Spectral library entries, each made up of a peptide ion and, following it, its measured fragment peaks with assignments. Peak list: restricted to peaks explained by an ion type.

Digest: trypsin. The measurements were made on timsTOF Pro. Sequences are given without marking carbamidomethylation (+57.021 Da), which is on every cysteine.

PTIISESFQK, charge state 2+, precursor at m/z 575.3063
422.239 (37%) "y3"
492.235 (34%) "y4-NH3"
509.267 (35%) "y4"
620.308 (27%) "y5-H2O"
725.336 (88%) "y6"
838.425 (38%) "y7"
951.509 (81%) "y8"
1052.542 (100%) "y9"
Probability: 0.99